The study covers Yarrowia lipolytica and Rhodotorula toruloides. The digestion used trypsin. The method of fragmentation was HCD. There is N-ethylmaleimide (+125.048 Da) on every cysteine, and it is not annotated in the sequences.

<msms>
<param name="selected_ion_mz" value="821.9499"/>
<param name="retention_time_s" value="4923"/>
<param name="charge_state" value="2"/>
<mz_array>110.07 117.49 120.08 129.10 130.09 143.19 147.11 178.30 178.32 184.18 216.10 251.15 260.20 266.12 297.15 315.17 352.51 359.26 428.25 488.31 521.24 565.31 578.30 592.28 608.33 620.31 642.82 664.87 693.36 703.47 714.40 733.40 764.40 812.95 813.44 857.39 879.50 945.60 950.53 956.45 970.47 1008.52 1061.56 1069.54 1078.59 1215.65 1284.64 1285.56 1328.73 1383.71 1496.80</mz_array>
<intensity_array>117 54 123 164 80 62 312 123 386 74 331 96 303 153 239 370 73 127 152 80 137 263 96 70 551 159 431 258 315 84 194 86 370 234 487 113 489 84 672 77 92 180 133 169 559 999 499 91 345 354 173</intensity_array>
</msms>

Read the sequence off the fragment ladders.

The precursor appears at m/z 821.9499 with charge 2+; its neutral mass is 1641.885 Da.

From a start of water plus a proton (19.018), the y ions read from the C-terminal end:
y1 147.11: +128.09 = K
y2 260.20: +113.09 = L/I
y3 359.26: +99.06 = V
y4 488.31: +129.05 = E
y(n) 879.50: +391.19 = a stretch of undetermined residues
y(n) 950.53: +71.03 = A
y(n) 1078.59: +128.06 = Q
y(n) 1215.65: +137.06 = H
y(n) 1328.73: +113.08 = L/I
From the final y ion to the whole peptide (MH+): 314.16 = a mass that would fit K + W

b ladder as read from the N-terminus, with a proton (1.007) as the base:
b2 216.10: +215.09 = a mass that would fit N + T, or Q + S
b3 315.17: +99.07 = V
b4 428.25: +113.08 = L/I
b5 565.31: +137.06 = H
b6 693.36: +128.05 = Q
b7 764.40: +71.04 = A
b9 1008.52: +244.12 = a mass that would fit F + P, or L/I + M
b11 1284.64: +276.12 = a mass that would fit E + F
b12 1383.71: +99.07 = V
b13 1496.80: +113.09 = L/I
MH+ - H2O - last b ion: 128.08 = K

Given the precursor mass, the b ion at 1008.52 and the y ion at 488.31 break bonds that are 147.07 apart: F

The steps fix [gap 215.09]VLHQA[gap 244.12]FEVLK, where a mass stands for residues that they leave open. Mass does not tell L from I, so L stands for either.

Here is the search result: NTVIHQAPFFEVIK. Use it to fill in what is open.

NT accounts for the 215.09 gap (calc. 215.091).
PF accounts for the 244.12 gap (calc. 244.121).
The whole peptide comes to 1641.888 Da, against 1641.885 measured.

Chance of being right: 99%
Ion assignments: {"110.07": "imm(H)", "120.08": "imm(F)", "129.10": "y1-H2O+", "130.09": "y1-NH3+", "147.11": "y1+", "216.10": "b2+", "251.15": "internal IH", "260.20": "y2+", "266.12": "internal HQ", "297.15": "b3-H2O+", "315.17": "b3+", "359.26": "y3+", "428.25": "b4+", "488.31": "y4+", "521.24": "internal PFFE", "565.31": "b5+", "578.30": "b10++", "608.33": "y10++", "620.31": "internal PFFEV", "642.82": "b11++", "664.87": "y11++", "693.36": "b6+", "714.40": "y12++", "764.40": "b7+", "812.95": "prec-H2O++", "813.44": "prec-NH3++", "879.50": "y7+", "950.53": "y8+", "1008.52": "b9+", "1061.56": "y9-NH3+", "1078.59": "y9+", "1215.65": "y10+", "1284.64": "b11+", "1328.73": "y11+", "1383.71": "b12+", "1496.80": "b13+"}